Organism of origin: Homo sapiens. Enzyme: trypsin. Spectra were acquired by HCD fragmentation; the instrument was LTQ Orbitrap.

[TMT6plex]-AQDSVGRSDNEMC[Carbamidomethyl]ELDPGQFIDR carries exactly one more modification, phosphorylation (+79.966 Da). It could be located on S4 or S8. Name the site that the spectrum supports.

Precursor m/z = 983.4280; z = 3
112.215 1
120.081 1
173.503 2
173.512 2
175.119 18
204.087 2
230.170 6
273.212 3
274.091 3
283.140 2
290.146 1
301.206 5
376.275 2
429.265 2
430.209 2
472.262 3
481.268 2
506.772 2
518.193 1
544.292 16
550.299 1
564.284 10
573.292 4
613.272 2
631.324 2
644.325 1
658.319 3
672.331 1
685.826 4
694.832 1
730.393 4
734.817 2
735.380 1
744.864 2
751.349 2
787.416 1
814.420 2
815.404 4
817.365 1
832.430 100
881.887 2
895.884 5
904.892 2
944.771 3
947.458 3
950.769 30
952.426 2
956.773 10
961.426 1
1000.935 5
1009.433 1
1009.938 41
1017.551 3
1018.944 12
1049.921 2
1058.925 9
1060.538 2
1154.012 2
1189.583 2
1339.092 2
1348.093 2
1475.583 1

Evidence: b7++ at 472.262, b4 at 631.324 and b5 at 730.393. Fits S8. Does not fit S4. Answer: S8 ([TMT6plex]-AQDSVGRS[Phospho]DNEMC[Carbamidomethyl]ELDPGQFIDR).

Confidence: 0.99
Fragment matches: imm F (120.08), y1 (175.12), cleaved tag (230.17), a1 (273.21), PGQ internal (283.14), y2 (290.15), b1 (301.21), b2 (429.27), PGQF internal (430.21), b7++ (472.26), b8-H3PO4++ (506.77), C[Carbamidomethyl]ELD internal (518.19), b3 (544.29), y4 (550.30), b9-H3PO4++ (564.28), b9++ (613.27), b4 (631.32), PGQFID internal (658.32), b11-H3PO4++ (685.83), b5 (730.39), b11++ (734.82), y6 (735.38), b12-H3PO4++ (751.35), b6 (787.42), y7-H2O (814.42), y7-NH3 (815.40), y7 (832.43), b14-H3PO4++ (895.88), y8 (947.46), precursor-H3PO4+++ (950.77), b15-H3PO4++ (952.43), b16-H3PO4++ (1009.94), b16-H2O++ (1049.92), b16++ (1058.93), y9 (1060.54), y20-H3PO4++ (1154.01), y10 (1189.58)